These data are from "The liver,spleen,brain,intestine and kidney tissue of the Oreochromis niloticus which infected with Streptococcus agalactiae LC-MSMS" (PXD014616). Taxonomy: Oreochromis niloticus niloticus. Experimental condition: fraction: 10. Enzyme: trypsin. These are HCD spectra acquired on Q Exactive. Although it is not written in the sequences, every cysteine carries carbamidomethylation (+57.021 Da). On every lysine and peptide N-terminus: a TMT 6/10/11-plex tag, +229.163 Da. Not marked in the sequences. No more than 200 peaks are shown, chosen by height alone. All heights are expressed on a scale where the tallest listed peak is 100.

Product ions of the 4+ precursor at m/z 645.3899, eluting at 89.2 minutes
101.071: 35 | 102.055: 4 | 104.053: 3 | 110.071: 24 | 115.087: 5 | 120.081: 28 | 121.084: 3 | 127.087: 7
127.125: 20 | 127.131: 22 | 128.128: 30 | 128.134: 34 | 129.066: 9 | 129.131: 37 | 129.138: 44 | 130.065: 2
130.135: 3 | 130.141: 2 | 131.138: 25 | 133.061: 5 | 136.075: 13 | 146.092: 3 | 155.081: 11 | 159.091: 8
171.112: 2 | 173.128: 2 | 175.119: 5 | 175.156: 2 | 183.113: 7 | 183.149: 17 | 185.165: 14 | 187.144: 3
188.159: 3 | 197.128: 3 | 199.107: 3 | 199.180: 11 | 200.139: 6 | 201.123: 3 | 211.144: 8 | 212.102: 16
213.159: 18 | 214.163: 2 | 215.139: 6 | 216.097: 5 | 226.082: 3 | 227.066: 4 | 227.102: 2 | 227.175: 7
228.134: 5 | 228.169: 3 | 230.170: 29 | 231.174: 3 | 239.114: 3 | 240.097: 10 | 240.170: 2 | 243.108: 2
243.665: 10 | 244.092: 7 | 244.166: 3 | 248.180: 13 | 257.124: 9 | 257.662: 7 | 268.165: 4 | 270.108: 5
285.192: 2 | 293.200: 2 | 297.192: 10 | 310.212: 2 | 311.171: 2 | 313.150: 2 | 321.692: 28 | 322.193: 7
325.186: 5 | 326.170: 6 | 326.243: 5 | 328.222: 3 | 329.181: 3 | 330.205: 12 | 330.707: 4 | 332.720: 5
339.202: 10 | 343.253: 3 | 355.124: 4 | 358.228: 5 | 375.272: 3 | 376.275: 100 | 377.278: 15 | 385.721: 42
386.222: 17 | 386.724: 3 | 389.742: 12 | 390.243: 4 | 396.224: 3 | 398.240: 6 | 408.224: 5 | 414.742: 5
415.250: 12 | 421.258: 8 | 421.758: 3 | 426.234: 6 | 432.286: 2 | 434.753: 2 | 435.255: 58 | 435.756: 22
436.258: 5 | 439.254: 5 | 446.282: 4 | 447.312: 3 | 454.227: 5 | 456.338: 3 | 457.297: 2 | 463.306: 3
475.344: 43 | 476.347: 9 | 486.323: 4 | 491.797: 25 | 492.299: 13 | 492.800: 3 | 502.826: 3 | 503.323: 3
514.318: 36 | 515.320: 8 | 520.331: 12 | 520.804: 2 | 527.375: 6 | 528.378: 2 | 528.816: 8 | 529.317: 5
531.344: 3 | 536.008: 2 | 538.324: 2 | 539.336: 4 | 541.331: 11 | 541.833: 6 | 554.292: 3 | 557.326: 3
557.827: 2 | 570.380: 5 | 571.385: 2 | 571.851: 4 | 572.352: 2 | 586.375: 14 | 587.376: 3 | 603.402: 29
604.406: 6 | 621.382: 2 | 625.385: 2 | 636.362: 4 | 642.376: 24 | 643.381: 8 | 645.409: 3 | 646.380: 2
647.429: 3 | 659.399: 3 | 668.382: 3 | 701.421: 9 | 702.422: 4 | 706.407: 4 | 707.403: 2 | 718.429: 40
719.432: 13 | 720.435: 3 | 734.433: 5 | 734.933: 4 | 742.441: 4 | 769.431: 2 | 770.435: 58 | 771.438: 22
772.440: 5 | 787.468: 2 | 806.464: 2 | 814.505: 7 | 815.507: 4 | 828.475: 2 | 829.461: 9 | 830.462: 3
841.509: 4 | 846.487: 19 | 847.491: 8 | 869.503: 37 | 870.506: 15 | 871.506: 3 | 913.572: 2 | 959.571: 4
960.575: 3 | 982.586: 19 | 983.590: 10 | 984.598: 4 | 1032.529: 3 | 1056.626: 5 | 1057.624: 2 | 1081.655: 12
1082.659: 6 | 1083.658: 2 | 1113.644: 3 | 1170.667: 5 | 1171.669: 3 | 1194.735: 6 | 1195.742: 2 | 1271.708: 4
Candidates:
1. QGVQQVLVLITGGPLQDQVK (confidence 0.99)
Mods: only the fixed ones
Formula: C110[13C]8H202N28[15N]2O33
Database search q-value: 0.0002
Protein match: Collagen type VI alpha 3 chain (COL6A3, A0A669BIT2)
Protein positions: 754-773
Species: Oreochromis niloticus
Residues the ladder does not order: none
Assigned peaks:
mz,ion
101.071,imm Q
127.087,int(GP-CO)
127.125,reporter
127.131,reporter
128.128,reporter
128.134,reporter
129.131,reporter
129.138,reporter
130.135,reporter
130.141,reporter
131.138,reporter
155.081,int(GP)
183.149,int(PL-CO)
185.165,int(VL-CO)
187.144,int(IT-CO)
197.128,int(IT-H2O)
199.180,int(LI-CO)
200.139,int(VQ-CO)
211.144,int(PL)
212.102,int(GGP)
213.159,int(VL)
214.163,int(VL) M+1
215.139,int(IT)
216.097,int(TGG)
227.175,int(LI)
228.134,int(VQ)
230.170,intact tag
231.174,intact tag M+1
244.092,int(QD)
257.124,int(QQ)
268.165,int(GPL)
310.212,int(LIT-H2O)
313.150,int(TGGP)
325.186,int(GGPL)
326.243,int(LVL)
328.222,int(LIT)
329.181,int(ITGG)
339.202,int(PLQ)
358.228,b1
376.275,y1
377.278,y1 M+1
396.224,int(GPLQ)
414.742,y5-H2O++
415.250,b2
454.227,int(PLQD)
475.344,y2
476.347,y2 M+1
486.323,a3
514.318,b3
515.320,b3 M+1
528.816,y7++
529.317,y7++ M+1
557.326,y8++
557.827,y8++ M+1
586.375,y3-NH3
587.376,y3-NH3 M+1
603.402,y3
604.406,y3 M+1
636.362,y10++
642.376,b4
643.381,b4 M+1
718.429,y4
719.432,y4 M+1
720.435,y4 M+2
742.441,a5
770.435,b5
771.438,b5 M+1
772.440,b5 M+2
828.475,y5-H2O
829.461,y5-NH3
830.462,y5-NH3 M+1
841.509,a6
846.487,y5
847.491,y5 M+1
869.503,b6
870.506,b6 M+1
871.506,b6 M+2
959.571,y6
960.575,y6 M+1
982.586,b7
983.590,b7 M+1
984.598,b7 M+2
1056.626,y7
1057.624,y7 M+1
1081.655,b8
1082.659,b8 M+1
1083.658,b8 M+2
1113.644,y8
1170.667,y9
1171.669,y9 M+1
1194.735,b9
1195.742,b9 M+1
1271.708,y10